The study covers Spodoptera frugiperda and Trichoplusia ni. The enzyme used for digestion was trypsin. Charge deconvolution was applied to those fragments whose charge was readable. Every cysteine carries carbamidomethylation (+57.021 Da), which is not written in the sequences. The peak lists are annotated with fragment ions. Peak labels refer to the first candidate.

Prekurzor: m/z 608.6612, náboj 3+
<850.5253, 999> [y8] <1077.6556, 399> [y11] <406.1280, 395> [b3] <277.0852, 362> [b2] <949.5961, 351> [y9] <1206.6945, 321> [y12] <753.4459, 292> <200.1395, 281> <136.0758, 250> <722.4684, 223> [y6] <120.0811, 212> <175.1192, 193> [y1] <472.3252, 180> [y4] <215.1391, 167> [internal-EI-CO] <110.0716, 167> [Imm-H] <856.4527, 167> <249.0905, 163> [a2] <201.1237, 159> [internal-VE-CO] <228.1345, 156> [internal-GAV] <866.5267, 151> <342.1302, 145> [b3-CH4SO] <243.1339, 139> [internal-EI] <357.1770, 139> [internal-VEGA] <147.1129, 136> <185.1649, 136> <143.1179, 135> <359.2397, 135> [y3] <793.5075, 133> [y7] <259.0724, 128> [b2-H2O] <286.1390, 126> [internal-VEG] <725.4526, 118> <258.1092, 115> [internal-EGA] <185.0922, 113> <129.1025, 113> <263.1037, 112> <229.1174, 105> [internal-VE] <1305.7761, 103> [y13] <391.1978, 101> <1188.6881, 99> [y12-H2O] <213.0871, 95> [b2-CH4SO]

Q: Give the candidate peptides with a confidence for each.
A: M[+15.9949]EEIVEGAVGALHILAR [confident]

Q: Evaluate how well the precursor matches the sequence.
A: That is an error of +0.4 ppm, since the calculated m/z is 608.6610.

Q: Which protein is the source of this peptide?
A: Armadillo segment polarity protein (SFRICE_013702, A0A2H1WLR9, Spodoptera frugiperda), residues 578 to 594 (other genes whose proteins hold it: 2).

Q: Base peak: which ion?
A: The identity of the m/z 850.5253 peak is y8: the last 8 residues (GALHILAR), charge 1+.